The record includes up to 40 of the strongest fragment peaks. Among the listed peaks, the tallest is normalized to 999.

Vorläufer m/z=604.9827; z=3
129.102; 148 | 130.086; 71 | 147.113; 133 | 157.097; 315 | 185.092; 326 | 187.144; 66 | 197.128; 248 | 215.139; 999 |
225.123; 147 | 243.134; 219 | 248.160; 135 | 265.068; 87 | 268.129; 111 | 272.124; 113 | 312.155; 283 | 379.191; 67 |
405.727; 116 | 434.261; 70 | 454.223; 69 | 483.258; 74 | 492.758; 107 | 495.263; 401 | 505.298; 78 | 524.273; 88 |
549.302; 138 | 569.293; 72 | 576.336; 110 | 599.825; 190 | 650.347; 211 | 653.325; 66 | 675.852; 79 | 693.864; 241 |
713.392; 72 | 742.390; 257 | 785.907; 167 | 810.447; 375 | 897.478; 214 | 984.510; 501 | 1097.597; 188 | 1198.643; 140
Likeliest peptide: EISPSTTLSSPHAASVTK
Conf.: secure, 99%
Competing matches: n/a
Modified residues: none
Chemical formula: C77H129N21O29
Theoretical neutral mass: 1811.9265 Da
Error: -0.1 ppm
Share of listed intensity explained: 87%
Bond coverage: 15 of 17
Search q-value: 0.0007
Precursor neutral mass: 1811.926 Da
Residues whose order the peaks leave open: E1-I2, S15-V16
Interpreted peaks: 129.10 y_1-H2O, 130.09 y_1-NH3, 147.11 y_1, 157.10 int(SP-CO), 185.09 int(SP), 215.14 a_2, 225.12 b_2-H2O, 243.13 b_2, 248.16 y_2, 272.12 int(SPS), 312.16 b_3-H2O, 405.73 y_8^2, 434.26 y_4, 492.76 y_10^2, 495.26 y_15^3, 505.30 y_5, 524.27 y_16^3, 549.30 y_11^2, 576.34 y_6, 599.83 y_12^2, 650.35 y_13^2, 693.86 y_14^2, 713.39 y_7, 742.39 y_15^2, 785.91 y_16^2, 810.45 y_8, 897.48 y_9, 984.51 y_10, 1097.60 y_11, 1198.64 y_12

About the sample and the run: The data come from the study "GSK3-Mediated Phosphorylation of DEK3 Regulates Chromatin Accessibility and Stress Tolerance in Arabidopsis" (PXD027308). This one is from Arabidopsis thaliana. Sample conditions: material: seedling nuclei; time: 10 days old; genotype: DEK3 T313A-GFP (phospho-null); treatment: GFP immunoprecipitation; extract: anti-GFP pull-down of cross-linked nuclear extract. The proteins underwent trypsin digestion. Peptides were fragmented with HCD and the spectra were recorded on Q Exactive.